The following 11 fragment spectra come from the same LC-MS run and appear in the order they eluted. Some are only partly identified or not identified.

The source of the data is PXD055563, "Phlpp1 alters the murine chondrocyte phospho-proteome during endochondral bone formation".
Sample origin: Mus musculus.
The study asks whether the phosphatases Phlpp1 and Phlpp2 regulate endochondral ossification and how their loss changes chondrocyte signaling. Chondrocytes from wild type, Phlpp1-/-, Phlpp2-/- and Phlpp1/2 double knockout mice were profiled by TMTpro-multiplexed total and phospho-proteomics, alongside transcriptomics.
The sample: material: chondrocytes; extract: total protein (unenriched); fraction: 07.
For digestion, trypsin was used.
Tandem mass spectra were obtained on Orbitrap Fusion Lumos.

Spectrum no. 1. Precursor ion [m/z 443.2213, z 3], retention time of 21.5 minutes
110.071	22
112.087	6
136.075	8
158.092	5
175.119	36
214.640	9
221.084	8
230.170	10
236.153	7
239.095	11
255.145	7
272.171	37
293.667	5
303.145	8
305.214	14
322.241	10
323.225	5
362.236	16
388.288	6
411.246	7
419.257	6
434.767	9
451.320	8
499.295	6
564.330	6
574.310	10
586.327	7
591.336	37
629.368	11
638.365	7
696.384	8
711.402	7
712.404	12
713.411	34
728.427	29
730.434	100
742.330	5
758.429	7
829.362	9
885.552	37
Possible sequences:
- [TMTpro]-GHSC[Trioxidation]YRPR (0.90)
Calculated mass: 1326.6424 Da; Neutral mass: 1326.642 Da
Matched peaks:
- immonium H, 110.07
- immonium R-NH3, 112.09
- immonium Y, 136.08
- y1-NH3, 158.09
- y1, 175.12
- y3++, 214.64
- y2-NH3, 255.15
- y2, 272.17
- b3++, 293.67
- whole tag, 305.21
- b1, 362.24
- y3-NH3, 411.25
- b2, 499.30
- y4-NH3, 574.31
- b3, 586.33
- y4, 591.34
- y5, 742.33
- y6, 829.36

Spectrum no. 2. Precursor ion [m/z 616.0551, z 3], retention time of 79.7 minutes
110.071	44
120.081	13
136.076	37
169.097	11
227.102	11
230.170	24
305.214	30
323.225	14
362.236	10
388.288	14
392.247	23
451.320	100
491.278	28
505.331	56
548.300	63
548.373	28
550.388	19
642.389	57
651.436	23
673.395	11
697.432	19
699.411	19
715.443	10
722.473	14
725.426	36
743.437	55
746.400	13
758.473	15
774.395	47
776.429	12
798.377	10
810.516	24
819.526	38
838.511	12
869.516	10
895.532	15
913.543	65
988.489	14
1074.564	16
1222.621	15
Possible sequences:
- [TMTpro]-SIHTLGLPATVK[TMTpro] at M+1 (0.99)
Calculated mass: 1844.1381 Da; Neutral mass: 1845.143 Da (M+1 peak)
Matched peaks:
- immonium H, 110.07
- int PA, 169.10
- whole tag, 305.21
- b1, 392.25
- y1, 451.32
- b2, 505.33
- y2, 550.39
- b3, 642.39
- y3, 651.44
- a4, 715.44
- y4, 722.47
- b4-H2O, 725.43
- b4, 743.44
- y5, 819.53
- b5-H2O, 838.51
- b6-H2O, 895.53
- b6, 913.54

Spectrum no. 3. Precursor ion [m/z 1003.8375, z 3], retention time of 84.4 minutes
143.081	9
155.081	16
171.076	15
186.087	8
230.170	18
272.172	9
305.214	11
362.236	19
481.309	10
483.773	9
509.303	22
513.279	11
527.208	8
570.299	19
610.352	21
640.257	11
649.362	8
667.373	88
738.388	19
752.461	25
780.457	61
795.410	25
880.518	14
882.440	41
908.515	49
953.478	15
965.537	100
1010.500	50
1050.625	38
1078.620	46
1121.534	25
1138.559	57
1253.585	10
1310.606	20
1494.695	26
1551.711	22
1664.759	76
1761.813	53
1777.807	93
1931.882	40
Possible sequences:
- [TMTpro]-GFTGLQGLP[Oxidation]GPP[Oxidation]GPSGDQGASGPAGPSGPR (0.70)
Neutral mass: 3008.491 Da
Matched peaks:
- int P[Oxidation]G-CO, 143.08
- int GP, 155.08
- int P[Oxidation]G, 171.08
- int QG, 186.09
- y2, 272.17
- whole tag, 305.21
- b1, 362.24
- a2, 481.31
- b2, 509.30
- y5, 513.28
- int P[Oxidation]GPSGD, 527.21
- y6, 570.30
- b3, 610.35
- b4-H2O, 649.36
- b4, 667.37
- y8, 738.39
- a5, 752.46
- b5, 780.46
- y9, 795.41
- a6, 880.52
- y10, 882.44
- b6, 908.52
- y11, 953.48
- b7, 965.54
- y12, 1010.50
- a8, 1050.63
- b8, 1078.62
- y13-NH3, 1121.53
- y13, 1138.56
- y14, 1253.59
- y15, 1310.61
- y17, 1494.70
- y18, 1551.71
- y19, 1664.76
- y20, 1761.81
- y22, 1931.88

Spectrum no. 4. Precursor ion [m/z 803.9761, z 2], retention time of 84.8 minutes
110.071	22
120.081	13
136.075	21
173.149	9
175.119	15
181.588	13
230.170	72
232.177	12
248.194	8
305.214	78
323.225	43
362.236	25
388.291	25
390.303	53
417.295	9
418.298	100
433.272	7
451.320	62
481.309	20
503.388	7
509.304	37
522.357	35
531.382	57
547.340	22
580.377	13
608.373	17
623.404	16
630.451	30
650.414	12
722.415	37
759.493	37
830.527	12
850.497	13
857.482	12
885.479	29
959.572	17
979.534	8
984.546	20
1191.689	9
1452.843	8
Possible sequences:
- [TMTpro]-GFVNYVTAK[TMTpro] (0.99)
Calculated mass: 1605.9376 Da; Neutral mass: 1605.938 Da
Matched peaks:
- immonium F, 120.08
- immonium Y, 136.08
- whole tag, 305.21
- b1, 362.24
- y1, 451.32
- a2, 481.31
- b2, 509.30
- y2, 522.36
- a3, 580.38
- b3, 608.37
- y3, 623.40
- b4, 722.42
- a5, 857.48
- b5, 885.48
- b6, 984.55

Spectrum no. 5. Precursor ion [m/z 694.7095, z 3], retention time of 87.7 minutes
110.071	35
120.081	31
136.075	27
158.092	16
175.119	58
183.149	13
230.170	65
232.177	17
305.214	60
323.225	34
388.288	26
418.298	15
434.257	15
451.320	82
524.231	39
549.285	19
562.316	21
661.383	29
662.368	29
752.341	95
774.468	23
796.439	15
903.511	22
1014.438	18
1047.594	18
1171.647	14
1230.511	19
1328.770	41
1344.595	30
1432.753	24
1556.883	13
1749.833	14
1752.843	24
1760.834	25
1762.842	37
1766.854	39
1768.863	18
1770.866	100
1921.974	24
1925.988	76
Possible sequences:
- [TMTpro]-K[TMTpro]LSEFDVEMSMR at M+2 (0.80)
Neutral mass: 2081.107 Da (M+2 peak)
Matched peaks:
- immonium F, 120.08
- y1-NH3, 158.09
- y1, 175.12
- whole tag, 305.21
- y4, 524.23
- y6, 752.34
- y8, 1014.44
- y10, 1230.51
- b6, 1328.77
- b8, 1556.88

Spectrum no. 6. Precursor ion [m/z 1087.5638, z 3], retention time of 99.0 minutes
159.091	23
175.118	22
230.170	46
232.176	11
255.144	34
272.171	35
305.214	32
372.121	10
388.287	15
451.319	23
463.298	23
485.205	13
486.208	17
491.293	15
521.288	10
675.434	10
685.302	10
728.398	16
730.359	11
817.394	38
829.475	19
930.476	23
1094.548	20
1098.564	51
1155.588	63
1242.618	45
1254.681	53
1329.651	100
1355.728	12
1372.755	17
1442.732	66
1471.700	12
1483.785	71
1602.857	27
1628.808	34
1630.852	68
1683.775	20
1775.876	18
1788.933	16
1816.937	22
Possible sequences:
- [TMTpro]-SEK[TMTpro]EGDTQFWLSSGPALSGSWQPR at M+2 (0.99)
Calculated mass: 3257.6602 Da; Neutral mass: 3259.670 Da (M+2 peak)
Matched peaks:
- immonium W, 159.09
- y1, 175.12
- y2-NH3, 255.14
- y2, 272.17
- whole tag, 305.21
- b2, 521.29
- y6, 730.36
- y7, 817.39
- y8, 930.48
- y10, 1098.56
- y11, 1155.59
- y12, 1242.62
- b6, 1254.68
- y13, 1329.65
- b7, 1355.73
- y14, 1442.73
- b8, 1483.79
- a9, 1602.86
- y15, 1628.81
- b9, 1630.85
- y16, 1775.88
- a10, 1788.93
- b10, 1816.94

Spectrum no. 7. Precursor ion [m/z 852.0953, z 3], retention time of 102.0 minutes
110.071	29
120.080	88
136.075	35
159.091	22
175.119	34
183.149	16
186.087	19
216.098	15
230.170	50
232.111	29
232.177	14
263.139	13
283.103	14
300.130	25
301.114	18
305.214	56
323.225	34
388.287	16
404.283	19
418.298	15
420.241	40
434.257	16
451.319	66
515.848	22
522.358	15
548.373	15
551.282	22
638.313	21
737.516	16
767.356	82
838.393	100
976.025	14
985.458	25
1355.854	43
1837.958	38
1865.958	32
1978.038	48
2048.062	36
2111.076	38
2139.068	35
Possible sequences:
- [TMTpro]-DMSEAFQGAGIRPSLLC[Carbamidomethyl]VQGN (0.90)
Calculated mass: 2553.2640 Da; Neutral mass: 2553.264 Da
Matched peaks:
- immonium F, 120.08
- int GAG, 186.09
- y3-H2O, 300.13
- y3-NH3, 301.11
- whole tag, 305.21
- b1, 420.24
- b2, 551.28
- b3, 638.31
- b4, 767.36
- b5, 838.39
- b6, 985.46
- b16, 1978.04

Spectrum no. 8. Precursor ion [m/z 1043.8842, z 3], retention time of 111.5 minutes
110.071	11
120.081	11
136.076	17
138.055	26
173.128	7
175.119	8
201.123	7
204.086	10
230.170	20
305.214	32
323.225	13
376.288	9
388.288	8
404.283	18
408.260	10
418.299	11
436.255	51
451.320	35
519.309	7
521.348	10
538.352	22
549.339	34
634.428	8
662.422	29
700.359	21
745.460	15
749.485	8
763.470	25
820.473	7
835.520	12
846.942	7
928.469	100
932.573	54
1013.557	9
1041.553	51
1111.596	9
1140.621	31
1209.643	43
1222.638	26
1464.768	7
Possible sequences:
- [TMTpro]-HEEIDLVSLEEFYSEAPPSISK[TMTpro] at M+2 (0.90)
Calculated mass: 3126.6258 Da; Neutral mass: 3128.631 Da (M+2 peak)
Matched peaks:
- immonium H, 110.07
- immonium F, 120.08
- immonium Y, 136.08
- int SL-CO, 173.13
- int SL, 201.12
- whole tag, 305.21
- y1, 451.32
- y2, 538.35
- b3, 700.36
- y5, 835.52
- b5, 928.47
- y6, 932.57
- a6, 1013.56
- b6, 1041.55
- b7, 1140.62
- b8-H2O, 1209.64

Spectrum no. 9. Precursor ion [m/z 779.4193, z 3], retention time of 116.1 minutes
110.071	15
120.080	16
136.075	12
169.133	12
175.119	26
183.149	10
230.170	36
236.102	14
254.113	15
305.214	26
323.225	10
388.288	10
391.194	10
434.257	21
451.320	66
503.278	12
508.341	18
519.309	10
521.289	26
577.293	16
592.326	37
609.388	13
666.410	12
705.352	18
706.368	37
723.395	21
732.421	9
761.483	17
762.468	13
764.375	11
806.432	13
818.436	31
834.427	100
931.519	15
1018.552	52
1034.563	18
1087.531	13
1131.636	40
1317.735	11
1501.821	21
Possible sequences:
- [TMTpro]-ESANQPSSVLSLLQSVSER at M+1 (0.99)
Calculated mass: 2334.2352 Da; Neutral mass: 2335.236 Da (M+1 peak)
Matched peaks:
- y1, 175.12
- whole tag, 305.21
- y3, 391.19
- b1, 434.26
- b2-H2O, 503.28
- b2, 521.29
- y5, 577.29
- b3, 592.33
- y6, 705.35
- b4, 706.37
- y15-H2O++, 806.43
- y7, 818.44
- b5, 834.43
- y8, 931.52
- y9, 1018.55
- b8-H2O, 1087.53
- y10, 1131.64
- y12, 1317.74
- y14, 1501.82

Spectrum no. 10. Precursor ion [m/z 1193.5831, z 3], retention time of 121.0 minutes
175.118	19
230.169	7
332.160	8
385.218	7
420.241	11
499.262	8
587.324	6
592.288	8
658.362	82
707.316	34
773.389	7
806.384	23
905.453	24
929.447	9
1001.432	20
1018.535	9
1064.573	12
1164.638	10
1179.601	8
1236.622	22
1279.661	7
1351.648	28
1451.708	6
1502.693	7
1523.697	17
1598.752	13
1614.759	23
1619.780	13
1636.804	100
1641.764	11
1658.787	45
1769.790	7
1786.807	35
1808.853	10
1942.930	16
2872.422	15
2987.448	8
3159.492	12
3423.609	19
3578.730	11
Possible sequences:
- [TMTpro]-DGDDVVIIGLFQGDGDPAYLQYQDAANNLR with a sodium ion in place of a proton (+21.982 Da) (unlocalised) (0.40)
Neutral mass: 3577.727 Da
Matched peaks:
- y1, 175.12
- int PAY, 332.16
- y3-NH3, 385.22
- b1, 420.24
- y4-NH3, 499.26
- y5, 587.32
- b3, 592.29
- y6, 658.36
- b4, 707.32
- y7, 773.39
- b5, 806.38
- b6, 905.45
- b7, 1018.54
- y14-NH3, 1619.78
- y14, 1636.80
- y16, 1808.85
- b16, 1942.93
- y26, 2872.42
- y27, 2987.45
- y29, 3159.49
- prec, 3578.73

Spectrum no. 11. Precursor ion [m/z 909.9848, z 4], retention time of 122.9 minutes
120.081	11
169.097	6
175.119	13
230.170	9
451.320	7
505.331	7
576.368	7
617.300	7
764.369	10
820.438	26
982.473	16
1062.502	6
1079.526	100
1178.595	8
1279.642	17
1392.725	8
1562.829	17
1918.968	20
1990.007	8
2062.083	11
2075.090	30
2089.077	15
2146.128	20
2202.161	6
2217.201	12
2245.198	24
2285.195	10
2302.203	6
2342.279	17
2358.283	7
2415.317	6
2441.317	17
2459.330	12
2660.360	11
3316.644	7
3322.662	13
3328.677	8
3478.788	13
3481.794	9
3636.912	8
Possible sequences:
- [TMTpro]-SLAEDFAEQPIK[TMTpro]DAVITVPAFFNQAER with a sodium ion in place of a proton (+21.982 Da) (unlocalised) (0.90)
Neutral mass: 3635.910 Da
Matched peaks:
- immonium F, 120.08
- int PA, 169.10
- y1, 175.12
- b2, 505.33
- b3, 576.37
- y5, 617.30
- y6, 764.37
- b5, 820.44
- y8, 982.47
- y9-NH3, 1062.50
- y9, 1079.53
- y10, 1178.60
- y11, 1279.64
- y12, 1392.73
- y14, 1562.83
- b13, 2075.09
- b14, 2146.13
- a15, 2217.20
- b15, 2245.20
- y18, 2342.28
- b16, 2358.28
- b17-H2O, 2441.32
- b17, 2459.33
- prec, 3636.91